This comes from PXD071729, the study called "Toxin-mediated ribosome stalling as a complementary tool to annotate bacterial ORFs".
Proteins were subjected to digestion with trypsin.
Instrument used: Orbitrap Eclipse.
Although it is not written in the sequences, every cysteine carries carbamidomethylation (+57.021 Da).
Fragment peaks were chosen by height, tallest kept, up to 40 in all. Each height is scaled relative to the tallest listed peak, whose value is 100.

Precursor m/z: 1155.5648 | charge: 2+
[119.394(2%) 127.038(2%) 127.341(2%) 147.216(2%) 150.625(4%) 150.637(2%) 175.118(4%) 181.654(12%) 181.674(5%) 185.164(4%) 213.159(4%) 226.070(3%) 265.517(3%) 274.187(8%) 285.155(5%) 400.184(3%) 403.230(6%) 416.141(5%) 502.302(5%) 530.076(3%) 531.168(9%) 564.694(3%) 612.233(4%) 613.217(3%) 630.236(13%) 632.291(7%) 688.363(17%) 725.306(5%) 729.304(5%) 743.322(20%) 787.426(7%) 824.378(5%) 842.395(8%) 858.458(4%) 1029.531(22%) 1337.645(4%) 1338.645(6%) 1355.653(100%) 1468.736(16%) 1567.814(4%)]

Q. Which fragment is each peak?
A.
y1 +R: 175.118
y2 +V: 274.187
y3 +E: 403.230
y4 +V: 502.302
y6 +GE: 688.363
y7 +V: 787.426
y8 +A: 858.458
y10 +GN: 1029.531
y13 +PND: 1355.653
y14 +L: 1468.736
y15 +V: 1567.814
b2 +IV: 213.159
b7: 743.322
b8 +V: 842.395
y13-H2O: 1337.645
y13-NH3: 1338.645
b7-H2O: 725.306
b8-H2O: 824.378
a2: 185.164
internal-GQV: 285.155
internal-DGQV: 400.184
internal-DDGQ: 416.141

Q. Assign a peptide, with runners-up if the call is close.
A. IVDDDGQVLPNDGNAVGEVEVR
Confidence in the match: confident, 99%

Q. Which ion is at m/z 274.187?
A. Assignment for m/z 274.187: y2, i.e. the last 2 residues (VR), charge 1+.

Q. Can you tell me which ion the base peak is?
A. The peak at m/z 1355.653 belongs to y13, i.e. the last 13 residues (PNDGNAVGEVEVR), charge 1+.